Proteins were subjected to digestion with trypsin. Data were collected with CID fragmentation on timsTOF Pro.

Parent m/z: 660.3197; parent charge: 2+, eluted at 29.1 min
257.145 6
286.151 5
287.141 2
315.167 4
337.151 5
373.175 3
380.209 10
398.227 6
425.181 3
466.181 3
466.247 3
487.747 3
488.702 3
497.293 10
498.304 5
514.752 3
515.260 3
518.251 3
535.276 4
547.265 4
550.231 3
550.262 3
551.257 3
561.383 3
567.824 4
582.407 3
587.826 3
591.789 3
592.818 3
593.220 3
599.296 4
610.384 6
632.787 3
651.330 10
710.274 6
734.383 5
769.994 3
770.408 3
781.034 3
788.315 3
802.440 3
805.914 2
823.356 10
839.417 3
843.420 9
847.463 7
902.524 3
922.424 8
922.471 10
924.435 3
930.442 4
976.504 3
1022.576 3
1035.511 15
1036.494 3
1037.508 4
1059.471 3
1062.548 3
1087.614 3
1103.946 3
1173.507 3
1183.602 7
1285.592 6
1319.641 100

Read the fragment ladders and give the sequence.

For the precursor at m/z 660.3197 in charge state 2+, the neutral mass is 1318.625 Da.

Beginning at water plus a proton (19.018), read the y ions from the C-terminus:
y ion 550.231: +531.213 = a stretch that the mass alone does not identify
y ion 710.274: +160.043 = C(+57.02)
y ion 823.356: +113.082 = L/I
y ion 922.424: +99.068 = V
y ion 1035.511: +113.087 = L/I
What is left from the last y ion to MH+: 284.12 = perhaps F + H (order unknown)

b series, read from the N-terminus, starting from a proton (1.007):
b ion 398.227: +397.220 = a stretch that the mass alone does not identify
b ion 497.293: +99.066 = V
b ion 610.384: +113.091 = L/I
b ion 770.408: +160.024 = C(+57.02)
b ion 930.442: +160.034 = C(+57.02)
b ion 1059.471: +129.029 = E
b ion 1173.507: +114.036 = N
How far from the last b ion to MH+ minus water? 128.11 = K

Partial sequence: [284.12]LVLC[Carbamidomethyl]C[Carbamidomethyl]ENK. Leu and Ile weigh the same, so both are written L.

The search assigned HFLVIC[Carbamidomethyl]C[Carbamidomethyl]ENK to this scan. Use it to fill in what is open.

HF accounts for the 284.12 gap (calc. 284.127).
Calculated mass 1318.616 Da; observed 1318.625 Da.

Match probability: 99%
Fragment assignments: 1319.64 = p; 1035.51 = y8; 497.29 = b4; 823.36 = y6; 380.21 = b3-H2O; 922.42 = y7; 610.38 = b5; 710.27 = y5; 257.15 = a2; 398.23 = b3; 930.44 = b7; 550.23 = y4; 1173.51 = b9; 770.41 = b6; 518.25 = y8²⁺; 591.79 = y9²⁺; 1059.47 = b8; 373.18 = y3-NH3